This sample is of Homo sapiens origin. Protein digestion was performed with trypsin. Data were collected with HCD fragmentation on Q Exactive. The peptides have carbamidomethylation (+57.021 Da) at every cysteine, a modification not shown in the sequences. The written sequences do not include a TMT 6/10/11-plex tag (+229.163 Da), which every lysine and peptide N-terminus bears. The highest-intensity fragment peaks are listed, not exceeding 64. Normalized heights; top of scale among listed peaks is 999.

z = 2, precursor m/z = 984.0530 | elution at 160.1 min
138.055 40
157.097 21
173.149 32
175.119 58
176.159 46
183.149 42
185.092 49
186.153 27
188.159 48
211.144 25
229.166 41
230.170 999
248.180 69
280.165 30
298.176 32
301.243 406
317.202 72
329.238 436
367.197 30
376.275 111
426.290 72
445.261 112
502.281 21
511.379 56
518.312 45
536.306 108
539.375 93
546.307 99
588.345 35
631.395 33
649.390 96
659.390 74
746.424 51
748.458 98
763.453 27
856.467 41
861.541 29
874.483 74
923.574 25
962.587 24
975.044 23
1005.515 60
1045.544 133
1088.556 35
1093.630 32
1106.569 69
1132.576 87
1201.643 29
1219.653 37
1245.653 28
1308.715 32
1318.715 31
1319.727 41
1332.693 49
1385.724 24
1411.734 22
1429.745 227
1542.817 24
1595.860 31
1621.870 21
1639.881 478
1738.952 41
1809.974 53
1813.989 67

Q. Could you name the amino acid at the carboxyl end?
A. Lysine (K).

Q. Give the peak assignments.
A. 376.275 = y1 +K, 536.306 = y2 +C, 649.390 = y3 +L, 748.458 = y4 +V, 861.541 = y5 +I, 962.587 = y6 +T, 1093.630 = y7 +M, 1308.715 = y9 +SQ, 317.202 = b1 +S, 445.261 = b2 +Q, 546.307 = b3 +T, 659.390 = b4 +L, 746.424 = b5 +S, 874.483 = b6 +Q, 1005.515 = b7 +M, 1106.569 = b8 +T, 1219.653 = b9 +I, 1318.715 = b10 +V, 856.467 = b6-H2O, 1088.556 = b8-H2O, 1201.643 = b9-H2O, 518.312 = a3, 631.395 = a4, 975.044 = prec-H2O++, 230.170 = cleaved tag, 1319.727 = b10 iso1

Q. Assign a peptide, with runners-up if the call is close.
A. SQTLSQMTIVLCK
Match confidence: 0.99

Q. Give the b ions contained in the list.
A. b1, b2, b3, b4, b5, b6, b7, b8, b9 and b10.